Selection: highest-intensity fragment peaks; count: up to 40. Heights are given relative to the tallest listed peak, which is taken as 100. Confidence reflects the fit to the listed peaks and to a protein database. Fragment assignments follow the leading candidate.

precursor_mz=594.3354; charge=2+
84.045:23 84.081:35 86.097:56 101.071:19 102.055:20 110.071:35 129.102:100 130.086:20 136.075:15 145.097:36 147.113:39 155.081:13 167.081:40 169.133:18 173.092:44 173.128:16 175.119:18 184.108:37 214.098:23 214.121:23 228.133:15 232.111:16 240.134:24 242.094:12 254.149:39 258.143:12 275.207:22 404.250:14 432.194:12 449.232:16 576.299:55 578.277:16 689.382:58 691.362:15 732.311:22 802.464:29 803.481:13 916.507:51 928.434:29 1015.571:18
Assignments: immonium E-H2O 84.045, immonium K-NH3 84.081, immonium L/I 86.097, immonium E 102.055, y1-H2O 129.102, y1-NH3 130.086, a2 145.097, y1 147.113, b2-H2O 155.081, b2 173.092, internal-NL 228.133, internal-EK-H2O 240.134, b3-H2O 254.149, internal-EK 258.143, y2 275.207, y3 404.250, y5 576.299, y6 689.382, y7 802.464, y8 916.507, y9 1015.571
Candidates, best first:
  ATVNLLGDEKK: near certain, 99%
Modified residues: none
Formula: C51H90N14O18
Calculated mass: 1186.6558 Da
Precursor mass error: +0.4 ppm
Matched intensity: 65%
Stretches of unproven order: A1-T2, G7-D8

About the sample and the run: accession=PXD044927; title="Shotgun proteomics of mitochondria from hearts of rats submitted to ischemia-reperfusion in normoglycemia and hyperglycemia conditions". Material from Rattus norvegicus was analysed. The sample: material: cardiac mitochondria; treatment: ex vivo ischemia-reperfusion; medium: hyperglycemic Krebs-Henseleit buffer. Proteolytic enzyme: trypsin. Run on Q Exactive HF.